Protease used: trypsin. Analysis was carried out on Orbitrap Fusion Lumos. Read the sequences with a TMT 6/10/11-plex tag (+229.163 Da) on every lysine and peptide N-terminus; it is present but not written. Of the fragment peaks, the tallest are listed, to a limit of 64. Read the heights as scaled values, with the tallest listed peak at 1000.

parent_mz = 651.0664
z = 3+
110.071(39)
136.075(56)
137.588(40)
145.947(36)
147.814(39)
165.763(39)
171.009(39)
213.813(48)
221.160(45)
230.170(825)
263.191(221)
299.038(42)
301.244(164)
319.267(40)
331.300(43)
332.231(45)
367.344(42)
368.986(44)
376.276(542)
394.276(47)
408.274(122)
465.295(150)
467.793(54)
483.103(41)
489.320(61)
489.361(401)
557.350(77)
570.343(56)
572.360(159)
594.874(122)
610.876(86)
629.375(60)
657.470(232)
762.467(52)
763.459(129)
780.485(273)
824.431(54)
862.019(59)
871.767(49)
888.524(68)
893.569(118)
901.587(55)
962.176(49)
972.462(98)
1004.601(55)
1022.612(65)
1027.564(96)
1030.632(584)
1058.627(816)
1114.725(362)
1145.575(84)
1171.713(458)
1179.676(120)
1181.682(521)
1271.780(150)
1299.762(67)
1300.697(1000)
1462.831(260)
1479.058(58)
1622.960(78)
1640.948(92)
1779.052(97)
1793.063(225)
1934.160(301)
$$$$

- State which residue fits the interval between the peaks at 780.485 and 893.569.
  The gap amounts to 113.084; the matching residue is leucine or isoleucine (L/I) at residue mass 113.084.

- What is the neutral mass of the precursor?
  From (m/z − 1.00728) × 3 we get 1950.177 Da.

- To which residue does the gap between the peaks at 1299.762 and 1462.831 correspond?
  The spacing comes out at 163.069. That corresponds to tyrosine (Y), residue mass 163.063.

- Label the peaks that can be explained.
  376.276 [y1], 489.361 [y2], 780.485 [y4], 893.569 [y5], 1022.612 [y6], 1622.960 [y9], 408.274 [b3^2+], 465.295 [b4^2+], 1058.627 [b5], 1171.713 [b6], 1299.762 [b7], 1462.831 [b8], 762.467 [y4-H2O], 763.459 [y4-NH3], 1004.601 [y6-H2O], 301.244 [a1], 1030.632 [a5], 1271.780 [a7], 136.075 [immonium Y], 230.170 [whole tag]

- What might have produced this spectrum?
  #1 VKENELQYLK (confident, 99%)